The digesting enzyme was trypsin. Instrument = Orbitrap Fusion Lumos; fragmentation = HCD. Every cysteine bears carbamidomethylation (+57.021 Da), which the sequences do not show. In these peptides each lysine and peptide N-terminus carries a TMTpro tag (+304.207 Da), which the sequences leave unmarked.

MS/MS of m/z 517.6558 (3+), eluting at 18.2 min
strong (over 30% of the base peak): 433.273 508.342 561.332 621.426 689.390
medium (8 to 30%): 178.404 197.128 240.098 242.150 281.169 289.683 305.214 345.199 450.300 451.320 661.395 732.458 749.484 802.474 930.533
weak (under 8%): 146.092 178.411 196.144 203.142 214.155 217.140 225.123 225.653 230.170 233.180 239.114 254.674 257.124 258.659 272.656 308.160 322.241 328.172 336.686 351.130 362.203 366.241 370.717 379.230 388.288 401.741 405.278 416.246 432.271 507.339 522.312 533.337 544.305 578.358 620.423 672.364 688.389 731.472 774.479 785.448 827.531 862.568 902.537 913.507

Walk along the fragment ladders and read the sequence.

Charge 3+ and m/z 517.6558 put the neutral mass of the precursor at 1549.946 Da.

y ions in order from the C-terminus, measured from water plus a proton (19.018):
y1 451.320: +432.302 = K(+304.21)
y2 508.342: +57.022 = G
y3 621.426: +113.084 = L/I
y4 749.484: +128.058 = Q
y5 862.568: +113.084 = L/I
Delta (MH+ - last y): 688.38 = unidentified residues

b ladder, starting at 1.007 for a proton, read from the N-terminus:
b1 433.273: +432.266 = Q with the terminal +304.21
b2 561.332: +128.059 = Q
b3 689.390: +128.058 = Q
b4 802.474: +113.084 = L/I
b5 930.533: +128.059 = Q
From: last b ion; to: whole peptide (MH+ - H2O); difference: 602.41 = unidentified residues

Match = QQQLQLGK, mass (calc.) = 1549.944 Da. The ladders do not distinguish L from I.

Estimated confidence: 99%
Fragment matches: 451.320 [y1], 508.342 [y2], 254.674 [y2++], 621.426 [y3], 749.484 [y4], 862.568 [y5], 433.273 [b1], 561.332 [b2], 689.390 [b3], 802.474 [b4], 930.533 [b5], 731.472 [y4-H2O], 732.458 [y4-NH3], 544.305 [b2-NH3], 672.364 [b3-NH3], 785.448 [b4-NH3], 913.507 [b5-NH3], 405.278 [a1], 533.337 [a2], 661.395 [a3], 774.479 [a4], 902.537 [a5], 214.155 [int. QL-CO], 242.150 [int. QL], 257.124 [int. QQ], 305.214 [intact tag]